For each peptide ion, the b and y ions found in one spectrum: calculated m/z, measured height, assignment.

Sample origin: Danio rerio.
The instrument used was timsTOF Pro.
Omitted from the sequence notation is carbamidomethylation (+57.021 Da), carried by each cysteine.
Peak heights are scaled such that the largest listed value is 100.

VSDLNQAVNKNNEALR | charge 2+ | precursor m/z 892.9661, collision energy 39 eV
-----
288.20   32% (y2)
302.13   48% (b3)
359.24   46% (y3)
415.22   21% (b4)
488.28   18% (y4)
529.26   19% (b5)
602.33   24% (y5)
657.32   35% (b6)
716.37   59% (y6)
728.36   53% (b7)
827.43   32% (b8)
844.46   52% (y7)
941.47   15% (b9)
958.51   52% (y8)
1057.57   100% (y9)
1128.61   22% (y10)
-----

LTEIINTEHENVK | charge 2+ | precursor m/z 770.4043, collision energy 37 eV
-----
215.14   94% (b2)
344.18   65% (b3)
360.22   88% (y3)
457.27   43% (b4)
489.27   48% (y4)
570.35   41% (b5)
626.33   63% (y5)
684.39   9% (b6)
755.37   53% (y6)
785.44   19% (b7)
856.42   50% (y7)
914.48   25% (b8)
970.46   100% (y8)
1051.54   35% (b9)
1083.54   44% (y9)
1180.58   34% (b10)
1196.63   21% (y10)
1294.63   10% (b11)
1325.67   32% (y11)
1393.70   11% (b12)
-----

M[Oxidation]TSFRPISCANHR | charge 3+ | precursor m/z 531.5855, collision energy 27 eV
-----
312.18   60% (y2)
320.15   67% (b5^2+)
329.15   53% (y5^2+)
336.12   44% (b3)
372.66   66% (y6^2+)
426.22   60% (y3)
477.73   60% (y8^2+)
497.26   69% (y4)
629.32   20% (y10^2+)
641.29   42% (b11^2+)
657.29   12% (y5)
672.83   100% (y11^2+)
723.36   92% (y12^2+)
736.34   76% (b6)
744.32   53% (y6)
849.43   22% (b7)
954.46   55% (y8)
1281.57   15% (b11)
-----

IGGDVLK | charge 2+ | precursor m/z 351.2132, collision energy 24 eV
-----
260.20   27% (y2)
343.16   22% (b4)
359.27   20% (y3)
442.23   18% (b5)
474.29   14% (y4)
531.31   16% (y5)
555.31   16% (b6)
588.34   100% (y6)
-----

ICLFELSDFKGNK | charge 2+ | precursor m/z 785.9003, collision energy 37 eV
-----
261.16   55% (y2)
274.12   90% (b2)
387.21   20% (b3)
446.27   84% (y4)
593.34   100% (y5)
908.48   78% (y8)
1184.59   22% (y10)
-----

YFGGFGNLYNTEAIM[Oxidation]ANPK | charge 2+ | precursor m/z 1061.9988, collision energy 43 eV
-----
244.17   36% (y2)
311.14   15% (b2)
358.21   60% (y3)
368.16   60% (b3)
425.18   10% (b4)
429.25   83% (y4)
572.25   33% (b5)
576.28   44% (y5)
629.27   34% (b6)
689.37   48% (y6)
743.31   25% (b7)
760.40   100% (y7)
856.40   17% (b8)
889.44   32% (y8)
990.49   36% (y9)
1019.46   25% (b9)
1104.54   80% (y10)
1133.51   65% (b10)
1234.55   17% (b11)
1267.60   29% (y11)
1363.60   7% (b12)
1434.63   7% (b13)
-----